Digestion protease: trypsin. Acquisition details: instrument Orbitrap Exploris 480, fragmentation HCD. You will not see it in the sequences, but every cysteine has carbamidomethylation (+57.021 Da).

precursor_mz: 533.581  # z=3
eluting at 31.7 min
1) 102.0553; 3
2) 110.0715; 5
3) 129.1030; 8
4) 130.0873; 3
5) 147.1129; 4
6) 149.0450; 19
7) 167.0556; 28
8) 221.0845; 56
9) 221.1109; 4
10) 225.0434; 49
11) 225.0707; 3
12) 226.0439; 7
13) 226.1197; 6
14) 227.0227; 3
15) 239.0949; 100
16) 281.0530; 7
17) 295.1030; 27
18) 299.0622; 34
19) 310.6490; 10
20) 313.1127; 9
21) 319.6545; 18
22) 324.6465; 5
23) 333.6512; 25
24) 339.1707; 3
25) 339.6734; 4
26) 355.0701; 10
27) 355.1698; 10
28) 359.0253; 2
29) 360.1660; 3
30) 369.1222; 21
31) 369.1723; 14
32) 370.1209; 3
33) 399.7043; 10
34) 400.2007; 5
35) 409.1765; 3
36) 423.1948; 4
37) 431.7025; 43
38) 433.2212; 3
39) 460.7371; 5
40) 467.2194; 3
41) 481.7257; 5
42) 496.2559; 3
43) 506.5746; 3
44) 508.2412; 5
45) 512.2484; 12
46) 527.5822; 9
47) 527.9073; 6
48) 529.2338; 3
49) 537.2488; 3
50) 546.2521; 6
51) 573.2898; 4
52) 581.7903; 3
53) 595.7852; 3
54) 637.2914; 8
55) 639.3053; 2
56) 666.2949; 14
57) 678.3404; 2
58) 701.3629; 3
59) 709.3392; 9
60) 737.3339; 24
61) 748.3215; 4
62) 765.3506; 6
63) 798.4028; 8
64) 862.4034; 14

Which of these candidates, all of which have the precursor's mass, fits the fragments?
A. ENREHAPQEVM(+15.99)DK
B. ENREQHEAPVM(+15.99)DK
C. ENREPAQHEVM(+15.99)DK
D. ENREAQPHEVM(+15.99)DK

A - ENREHAPQEVM(+15.99)DK.

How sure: 99%
Annotated peaks:
- 147.1129: y1
- 409.1765: y3
- 508.2412: y4
- 637.2914: y5
- 765.3506: y6
- 862.4034: y7
- 431.7025: y7²⁺
- 467.2194: y8²⁺
- 400.2007: b3
- 529.2338: b4
- 666.2949: b5
- 333.6512: b5²⁺
- 737.3339: b6
- 369.1723: b6²⁺
- 481.7257: b8²⁺
- 546.2521: b9²⁺
- 595.7852: b10²⁺
- 129.1030: y1-H2O
- 130.0873: y1-NH3
- 573.2898: y5-CH4SO
- 748.3215: y6-NH3
- 798.4028: y7-CH4SO
- 399.7043: y7-CH4SO²⁺
- 423.1948: y7-NH3²⁺
- 324.6465: b5-H2O²⁺
- 360.1660: b6-H2O²⁺
- 537.2488: b9-H2O²⁺
- 102.0553: a1
- 709.3392: a6
- 512.2484: prec-CH4SO³⁺
- 527.5822: prec-H2O³⁺
- 527.9073: prec-NH3³⁺
- 110.0715: imm H